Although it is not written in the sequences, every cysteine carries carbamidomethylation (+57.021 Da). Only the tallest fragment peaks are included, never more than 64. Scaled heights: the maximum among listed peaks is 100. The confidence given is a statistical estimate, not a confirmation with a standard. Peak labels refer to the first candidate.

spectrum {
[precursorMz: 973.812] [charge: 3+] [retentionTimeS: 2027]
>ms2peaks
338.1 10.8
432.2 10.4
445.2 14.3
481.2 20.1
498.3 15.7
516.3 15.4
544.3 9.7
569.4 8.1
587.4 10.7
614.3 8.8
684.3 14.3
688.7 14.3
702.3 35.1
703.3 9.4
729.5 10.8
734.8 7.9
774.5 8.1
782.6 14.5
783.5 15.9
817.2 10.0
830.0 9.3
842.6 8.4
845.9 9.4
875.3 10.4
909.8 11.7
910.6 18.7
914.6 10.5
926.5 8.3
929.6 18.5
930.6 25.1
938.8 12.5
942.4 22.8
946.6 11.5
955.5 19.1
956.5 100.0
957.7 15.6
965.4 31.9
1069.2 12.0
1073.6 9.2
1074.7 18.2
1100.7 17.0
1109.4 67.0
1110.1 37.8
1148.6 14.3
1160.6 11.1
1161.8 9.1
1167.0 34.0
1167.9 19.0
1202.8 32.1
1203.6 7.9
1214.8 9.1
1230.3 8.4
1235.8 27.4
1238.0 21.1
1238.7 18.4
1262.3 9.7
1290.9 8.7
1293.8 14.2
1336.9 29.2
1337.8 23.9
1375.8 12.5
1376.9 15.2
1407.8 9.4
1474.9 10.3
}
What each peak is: 498.3 [y4] | 782.6 [y7] | 910.6 [y8] | 1073.6 [y9] | 1160.6 [y10] | 1376.9 [y12] | 1109.4 [y20++] | 1167.0 [y21++] | 1202.8 [y22++] | 445.2 [b5] | 516.3 [b6] | 587.4 [b7] | 702.3 [b8] | 914.6 [b10] | 830.0 [b17++] | 1336.9 [b26++] | 481.2 [y4-NH3] | 569.4 [b7-H2O] | 684.3 [b8-H2O] | 703.3 [b8 isotope]
Leading candidate: ASSAQAADPDSEKSVVN(deam)TSYQGNIHLTK
P(correct): 0.40
Runners-up: ASSAQAADPDSEKSVVNTSYQGNIHLTK isolated at M+1, probability 0.15; something unlisted, probability 0.45
Either deamidation, or the instrument picked a heavier isotope.

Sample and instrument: The specimen is from Cutibacterium granulosum DSM 20700. enzyme=trypsin. Mass spectrometer Orbitrap Fusion Lumos, fragmentation CID. Fragment tolerance: 0.5 m/z.